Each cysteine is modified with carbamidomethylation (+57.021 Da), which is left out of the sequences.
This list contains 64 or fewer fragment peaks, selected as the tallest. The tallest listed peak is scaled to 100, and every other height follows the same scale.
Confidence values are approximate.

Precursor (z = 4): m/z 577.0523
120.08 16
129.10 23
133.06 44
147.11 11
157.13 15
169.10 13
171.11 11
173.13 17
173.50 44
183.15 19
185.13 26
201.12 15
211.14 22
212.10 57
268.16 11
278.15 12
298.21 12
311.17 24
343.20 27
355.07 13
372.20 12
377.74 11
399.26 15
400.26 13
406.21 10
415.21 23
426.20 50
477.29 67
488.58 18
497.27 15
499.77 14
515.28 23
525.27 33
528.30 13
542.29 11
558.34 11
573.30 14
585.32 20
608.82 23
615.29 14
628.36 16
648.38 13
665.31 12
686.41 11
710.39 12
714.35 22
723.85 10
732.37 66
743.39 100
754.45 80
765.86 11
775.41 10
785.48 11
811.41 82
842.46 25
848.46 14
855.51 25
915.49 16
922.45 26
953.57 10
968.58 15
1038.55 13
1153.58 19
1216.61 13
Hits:
  SAKLDIDVPNVDVQGPELHMK - firm, 99%
Mods: none
Molecular formula: C100H165N27O33S
Theoretical neutral mass: 2304.1784 Da
Matched intensity: 43%
Backbone bonds with an ion: 12 of 20
Protein match: AHNAK nucleoprotein (Ahnak, E9Q616)
Protein positions: 855-875
Organism: Mus musculus
Precursor neutral mass: 2304.180 Da
Annotated peaks:
129.10 → y1-H2O
147.11 → y1
278.15 → y2
311.17 → int VPN
372.20 → b7^2
400.26 → b4
406.21 → y7^2
415.21 → y3
426.20 → int DVPN
488.58 → y13^3
497.27 → b5-H2O
515.28 → b5
525.27 → int PNVDV
528.30 → y4
628.36 → b6
723.85 → y13-NH3^2
732.37 → y13^2
743.39 → b7
811.41 → y7
842.46 → b8
922.45 → y8-NH3
1038.55 → y9
1153.58 → y10

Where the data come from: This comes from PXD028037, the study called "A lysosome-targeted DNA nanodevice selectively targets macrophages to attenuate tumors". Species of origin: Mus musculus. Proteins were subjected to digestion with trypsin. Spectra were acquired by HCD fragmentation; the instrument was Orbitrap Fusion Lumos.